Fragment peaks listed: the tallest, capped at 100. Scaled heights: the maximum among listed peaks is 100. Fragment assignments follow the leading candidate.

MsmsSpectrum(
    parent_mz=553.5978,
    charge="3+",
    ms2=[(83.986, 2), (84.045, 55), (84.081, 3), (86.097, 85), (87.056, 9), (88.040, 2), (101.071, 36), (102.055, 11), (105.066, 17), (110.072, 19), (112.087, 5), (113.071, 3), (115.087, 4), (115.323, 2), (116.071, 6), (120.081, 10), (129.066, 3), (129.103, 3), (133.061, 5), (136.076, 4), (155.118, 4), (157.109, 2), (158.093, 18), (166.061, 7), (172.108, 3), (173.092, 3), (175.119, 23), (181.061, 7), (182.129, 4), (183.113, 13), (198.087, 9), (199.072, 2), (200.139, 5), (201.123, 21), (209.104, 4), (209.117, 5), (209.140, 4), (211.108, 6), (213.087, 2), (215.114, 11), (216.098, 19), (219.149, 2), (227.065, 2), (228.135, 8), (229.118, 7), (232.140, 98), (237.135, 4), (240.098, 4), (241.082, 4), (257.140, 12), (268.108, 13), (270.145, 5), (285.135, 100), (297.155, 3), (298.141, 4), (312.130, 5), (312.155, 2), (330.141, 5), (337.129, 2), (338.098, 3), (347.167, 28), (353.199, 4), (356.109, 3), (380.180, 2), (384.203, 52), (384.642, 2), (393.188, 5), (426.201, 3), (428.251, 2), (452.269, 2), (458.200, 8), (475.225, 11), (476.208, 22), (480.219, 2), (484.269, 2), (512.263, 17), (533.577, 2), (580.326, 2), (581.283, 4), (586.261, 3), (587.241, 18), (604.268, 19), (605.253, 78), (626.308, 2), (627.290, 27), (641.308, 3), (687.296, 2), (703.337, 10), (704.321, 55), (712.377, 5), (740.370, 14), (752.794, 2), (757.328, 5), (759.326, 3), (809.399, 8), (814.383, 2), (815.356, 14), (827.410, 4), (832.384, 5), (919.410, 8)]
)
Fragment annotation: 175.119 -> y1 | 232.140 -> y2 | 347.167 -> y3 | 476.208 -> y4 | 605.253 -> y5 | 704.321 -> y6 | 832.384 -> y7 | 919.410 -> y8 | 285.135 -> b2 | 384.203 -> b3 | 512.263 -> b4 | 627.290 -> b5 | 740.370 -> b6 | 827.410 -> b7 | 157.109 -> y1-H2O | 158.093 -> y1-NH3 | 215.114 -> y2-NH3 | 330.141 -> y3-NH3 | 458.200 -> y4-H2O | 587.241 -> y5-H2O | 687.296 -> y6-NH3 | 815.356 -> y7-NH3 | 809.399 -> b7-H2O | 257.140 -> a2 | 484.269 -> a4 | 712.377 -> a6 | 183.113 -> LS-H2O internal | 198.087 -> SQ-H2O internal | 200.139 -> VQ-CO internal | 201.123 -> LS internal | 209.140 -> HV-CO internal | 216.098 -> SQ internal | 228.135 -> VQ internal | 229.118 -> N[Deamidated]L internal | 237.135 -> HV internal | 428.251 -> LSQV internal | 480.219 -> HVQN[Deamidated] internal | 84.045 -> E-H2O immonium | 86.097 -> L/I immonium | 88.040 -> D immonium | 101.071 -> Q immonium | 102.055 -> E immonium | 110.072 -> H immonium | 112.087 -> R-NH3 immonium | 120.081 -> F immonium
Candidates, best first: {"FHVQN[Deamidated]LSQVEQ[Deamidated]DGR": "95%"}
PTMs: deamidation on N5 and deamidation on Q11; Formula: C70H107N21O26; Calculated mass: 1657.7696 Da; Error: +1.2 ppm; Intensity explained: 80%; Cleavages seen: 12 of 13

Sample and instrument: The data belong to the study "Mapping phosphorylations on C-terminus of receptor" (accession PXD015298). In-gel trypsin digestion of the receptor–arrestin complex; peptides analysed on a Q Exactive HF in positive mode by DDA and by PRM targeting two C-terminal peptides in unphosphorylated and 1–4 phosphorylated forms. The sample: organism: Spodoptera frugiperda; extract: in-gel tryptic digest. Digestion was done with trypsin. Instrument | Q Exactive HF. Processing: isotope clusters collapsed and converted to charge 1; other peaks left as measured.